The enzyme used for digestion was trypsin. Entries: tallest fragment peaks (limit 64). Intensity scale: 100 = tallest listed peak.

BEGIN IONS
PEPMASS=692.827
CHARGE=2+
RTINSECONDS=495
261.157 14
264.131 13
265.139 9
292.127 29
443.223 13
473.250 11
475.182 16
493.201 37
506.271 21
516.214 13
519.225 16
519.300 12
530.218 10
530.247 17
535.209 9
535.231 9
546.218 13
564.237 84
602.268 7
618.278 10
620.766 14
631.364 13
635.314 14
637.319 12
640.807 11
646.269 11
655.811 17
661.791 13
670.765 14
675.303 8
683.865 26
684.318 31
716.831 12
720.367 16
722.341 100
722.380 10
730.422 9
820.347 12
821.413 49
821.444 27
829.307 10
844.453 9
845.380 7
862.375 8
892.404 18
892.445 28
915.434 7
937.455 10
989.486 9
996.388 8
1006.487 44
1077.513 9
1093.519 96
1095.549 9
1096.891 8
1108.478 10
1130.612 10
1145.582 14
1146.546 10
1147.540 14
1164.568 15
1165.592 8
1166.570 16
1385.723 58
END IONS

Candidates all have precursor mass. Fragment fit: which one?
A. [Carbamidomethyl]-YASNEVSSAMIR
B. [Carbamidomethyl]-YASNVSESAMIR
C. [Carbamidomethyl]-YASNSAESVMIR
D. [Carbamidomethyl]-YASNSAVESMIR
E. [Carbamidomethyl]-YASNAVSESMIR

Result: E, [Carbamidomethyl]-YASNAVSESMIR. b and y ions matched in the spectrum: 6 for A, 6 for B, 6 for C, 8 for D and 11 for E.

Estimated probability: 90%
Annotated peaks: 722.34 y6, 1093.52 y10, 564.24 b5, 821.41 y7, 1006.49 y9, 493.20 b4, 684.32 p-NH3++, 292.13 b2, 892.45 y8, 506.27 y4, 1164.57 y11, 635.31 y5, 1147.54 y11-NH3, 264.13 a2, 1146.55 y11-H2O